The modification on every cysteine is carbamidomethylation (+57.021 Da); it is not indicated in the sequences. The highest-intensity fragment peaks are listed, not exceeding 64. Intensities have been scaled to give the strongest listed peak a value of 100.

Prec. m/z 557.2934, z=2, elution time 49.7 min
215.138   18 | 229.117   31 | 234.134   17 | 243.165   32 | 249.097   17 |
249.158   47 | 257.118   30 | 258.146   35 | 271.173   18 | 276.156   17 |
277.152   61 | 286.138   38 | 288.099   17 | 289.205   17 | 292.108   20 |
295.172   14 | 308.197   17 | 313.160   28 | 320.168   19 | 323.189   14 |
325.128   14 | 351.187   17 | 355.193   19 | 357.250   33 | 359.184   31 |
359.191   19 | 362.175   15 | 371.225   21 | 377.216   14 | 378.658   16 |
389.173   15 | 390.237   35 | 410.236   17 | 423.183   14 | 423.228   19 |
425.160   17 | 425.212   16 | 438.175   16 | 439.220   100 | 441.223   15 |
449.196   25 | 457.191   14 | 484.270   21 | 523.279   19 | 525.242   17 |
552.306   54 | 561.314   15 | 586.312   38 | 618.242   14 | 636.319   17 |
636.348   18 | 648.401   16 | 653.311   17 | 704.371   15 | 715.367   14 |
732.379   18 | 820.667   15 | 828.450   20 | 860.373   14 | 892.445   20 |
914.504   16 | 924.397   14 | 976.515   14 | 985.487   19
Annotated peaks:
y2 +EK 276.156
y3 +Y 439.220
y4 +L 552.306
y5 +Y 715.367
y6 +L 828.450
b3 +DGL 286.138
a3 258.146
Call: DGLLYLYEK
ID confidence: 0.99
Other possibilities: none close
Mods: none
Calculated mass: 1112.5754 Da
Error: -2.8 ppm
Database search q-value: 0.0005
Order taken from the database: D1-L3, E8-K9

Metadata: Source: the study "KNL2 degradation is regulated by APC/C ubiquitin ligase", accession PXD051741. The sample derives from Arabidopsis thaliana. The protein sample was treated with trypsin for digestion. Source instrument: maXis.